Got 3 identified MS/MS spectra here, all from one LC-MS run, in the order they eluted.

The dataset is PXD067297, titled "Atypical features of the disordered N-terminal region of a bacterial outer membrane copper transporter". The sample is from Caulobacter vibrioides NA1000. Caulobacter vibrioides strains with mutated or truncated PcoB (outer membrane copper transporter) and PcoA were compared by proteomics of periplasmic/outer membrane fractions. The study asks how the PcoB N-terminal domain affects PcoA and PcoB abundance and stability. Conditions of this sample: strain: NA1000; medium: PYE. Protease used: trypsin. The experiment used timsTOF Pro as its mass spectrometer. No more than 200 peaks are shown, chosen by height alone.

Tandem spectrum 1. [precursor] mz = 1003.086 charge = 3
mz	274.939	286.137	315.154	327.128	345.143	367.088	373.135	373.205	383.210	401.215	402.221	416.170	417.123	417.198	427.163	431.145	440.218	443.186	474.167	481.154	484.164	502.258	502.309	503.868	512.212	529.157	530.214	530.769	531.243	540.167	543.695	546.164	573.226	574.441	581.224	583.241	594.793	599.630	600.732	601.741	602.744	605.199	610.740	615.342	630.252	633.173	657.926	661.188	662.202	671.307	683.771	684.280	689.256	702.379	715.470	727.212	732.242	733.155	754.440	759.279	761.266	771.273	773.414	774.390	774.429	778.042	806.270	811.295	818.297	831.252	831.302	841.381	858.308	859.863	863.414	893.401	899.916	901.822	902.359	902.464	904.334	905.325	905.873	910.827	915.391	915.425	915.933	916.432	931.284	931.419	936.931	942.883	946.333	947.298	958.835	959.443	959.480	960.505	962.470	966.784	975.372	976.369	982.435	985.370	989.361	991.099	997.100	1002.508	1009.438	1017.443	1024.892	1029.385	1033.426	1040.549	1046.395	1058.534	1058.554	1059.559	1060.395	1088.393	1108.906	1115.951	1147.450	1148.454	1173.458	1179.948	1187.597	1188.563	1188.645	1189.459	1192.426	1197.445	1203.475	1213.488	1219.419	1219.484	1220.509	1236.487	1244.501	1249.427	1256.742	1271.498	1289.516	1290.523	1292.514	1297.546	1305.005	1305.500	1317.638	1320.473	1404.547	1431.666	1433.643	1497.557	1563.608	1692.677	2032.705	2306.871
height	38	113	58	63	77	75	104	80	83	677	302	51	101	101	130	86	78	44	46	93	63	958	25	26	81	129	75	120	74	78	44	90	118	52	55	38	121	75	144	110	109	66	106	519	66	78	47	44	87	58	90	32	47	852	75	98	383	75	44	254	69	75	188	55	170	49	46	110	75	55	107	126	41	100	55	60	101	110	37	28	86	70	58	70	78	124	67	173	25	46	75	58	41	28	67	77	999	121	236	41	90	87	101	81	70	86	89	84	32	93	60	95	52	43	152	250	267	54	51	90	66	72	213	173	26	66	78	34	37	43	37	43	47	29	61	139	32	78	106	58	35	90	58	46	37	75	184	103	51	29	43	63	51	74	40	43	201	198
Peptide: AADGEEGEDTATAADDGDEEVGEASLTPER, probability 99%
Matched peaks:
959.480: y9
502.258: y4
702.379: y6
401.215: y3
615.342: y5
402.221: y3 13C
1058.554: y10
759.279: b8
1147.450: b12
773.414: y7
1148.454: b12 13C
1046.395: b11
573.226: b6
373.135: ADGE internal
417.123: DGDE internal
859.863: y16++
975.372: b10
1271.498: b14-H2O
997.100: precursor-H2O+++
976.369: b10 13C
431.145: DGEE internal
383.210: y3-H2O
1187.597: y11
345.143: GEAS internal
1431.666: y13
1289.516: b14
1059.559: y10 13C
1290.523: b14 13C
1040.549: y10-H2O
1404.547: b15
902.464: y8

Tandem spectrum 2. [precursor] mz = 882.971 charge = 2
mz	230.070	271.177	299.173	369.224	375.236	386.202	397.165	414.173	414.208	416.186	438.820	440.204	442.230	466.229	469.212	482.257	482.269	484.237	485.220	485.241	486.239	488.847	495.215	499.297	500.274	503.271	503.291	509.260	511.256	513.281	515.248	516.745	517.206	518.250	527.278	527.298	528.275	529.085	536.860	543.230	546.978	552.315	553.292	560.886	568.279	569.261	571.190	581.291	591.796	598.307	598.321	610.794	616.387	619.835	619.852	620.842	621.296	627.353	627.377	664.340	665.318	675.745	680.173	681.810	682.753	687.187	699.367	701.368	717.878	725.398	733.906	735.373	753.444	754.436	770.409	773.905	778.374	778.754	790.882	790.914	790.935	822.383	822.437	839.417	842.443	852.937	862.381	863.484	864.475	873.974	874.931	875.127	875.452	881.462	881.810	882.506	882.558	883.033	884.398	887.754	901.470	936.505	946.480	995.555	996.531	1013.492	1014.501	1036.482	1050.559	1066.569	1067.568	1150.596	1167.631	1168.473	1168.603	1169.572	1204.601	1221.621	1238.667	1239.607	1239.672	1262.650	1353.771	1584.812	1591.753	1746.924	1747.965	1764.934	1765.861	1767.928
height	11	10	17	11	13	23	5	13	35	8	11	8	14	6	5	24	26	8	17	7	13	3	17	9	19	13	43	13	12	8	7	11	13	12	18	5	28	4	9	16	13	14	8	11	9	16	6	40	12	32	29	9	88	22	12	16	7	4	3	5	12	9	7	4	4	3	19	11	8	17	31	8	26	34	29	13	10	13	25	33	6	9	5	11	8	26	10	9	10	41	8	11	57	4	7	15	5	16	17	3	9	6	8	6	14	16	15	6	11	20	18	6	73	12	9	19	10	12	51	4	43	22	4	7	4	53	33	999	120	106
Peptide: AIDNLATANQHIQSLR, probability 99%
Matched peaks:
1764.934: precursor
616.387: y5
1167.631: y10
1238.667: y11
503.291: y4
1239.672: y11 13C
873.974: precursor-H2O++
581.291: b6-NH3
414.208: b4
790.914: y14++
598.321: b6
770.409: b8
753.444: y6
386.202: a4
619.835: y11++
1262.650: b12
1066.569: y9
699.367: b7
527.278: b5
1067.568: y9 13C
299.173: NLA internal
375.236: y3
1221.621: y11-NH3
271.177: y2-NH3
864.475: y7-NH3
863.484: y7-H2O
995.555: y8
1150.596: y10-NH3
397.165: b4-NH3

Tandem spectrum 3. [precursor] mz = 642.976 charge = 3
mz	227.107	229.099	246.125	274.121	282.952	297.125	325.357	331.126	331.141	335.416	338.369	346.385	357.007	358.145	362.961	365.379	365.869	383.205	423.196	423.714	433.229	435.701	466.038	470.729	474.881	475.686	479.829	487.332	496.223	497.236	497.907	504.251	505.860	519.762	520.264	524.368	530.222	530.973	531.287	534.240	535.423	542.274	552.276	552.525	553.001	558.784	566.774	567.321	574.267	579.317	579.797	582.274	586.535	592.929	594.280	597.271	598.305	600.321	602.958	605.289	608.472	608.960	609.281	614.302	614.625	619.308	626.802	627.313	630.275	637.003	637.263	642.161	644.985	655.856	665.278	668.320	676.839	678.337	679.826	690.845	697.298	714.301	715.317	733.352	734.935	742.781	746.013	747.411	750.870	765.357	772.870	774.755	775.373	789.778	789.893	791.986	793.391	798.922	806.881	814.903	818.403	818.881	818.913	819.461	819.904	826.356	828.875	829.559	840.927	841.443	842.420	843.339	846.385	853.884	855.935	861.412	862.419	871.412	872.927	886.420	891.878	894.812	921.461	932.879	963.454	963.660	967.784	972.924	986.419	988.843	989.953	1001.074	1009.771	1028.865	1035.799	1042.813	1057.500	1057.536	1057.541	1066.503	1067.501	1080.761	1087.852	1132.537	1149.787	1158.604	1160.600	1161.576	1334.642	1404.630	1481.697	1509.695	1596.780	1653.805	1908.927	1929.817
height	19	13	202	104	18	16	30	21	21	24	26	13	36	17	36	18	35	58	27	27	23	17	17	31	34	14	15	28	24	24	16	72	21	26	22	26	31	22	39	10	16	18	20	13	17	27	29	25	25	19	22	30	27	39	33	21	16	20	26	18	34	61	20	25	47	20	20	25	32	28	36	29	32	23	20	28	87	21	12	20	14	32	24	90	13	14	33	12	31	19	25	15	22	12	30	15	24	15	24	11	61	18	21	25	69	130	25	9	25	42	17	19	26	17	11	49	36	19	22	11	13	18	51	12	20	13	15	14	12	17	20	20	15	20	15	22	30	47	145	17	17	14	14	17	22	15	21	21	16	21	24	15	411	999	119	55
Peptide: SWGPFGHTPVQQTPEMK, probability 99%
Matched peaks:
1653.805: y15
1596.780: y14
246.125: a2
274.121: b2
733.352: y6
676.839: y12++
504.251: y4
818.403: y15-H2O++
861.412: y7
1057.536: y9
862.419: y7 13C
789.893: y14-H2O++
668.320: y12-NH3++
1481.697: y13-H2O
579.797: y10++
331.141: b3
818.881: y15-NH3++
605.289: y5
358.145: PEM internal
1066.503: b10
435.701: b8++
1067.501: b10 13C
1334.642: y12-H2O
1158.604: y10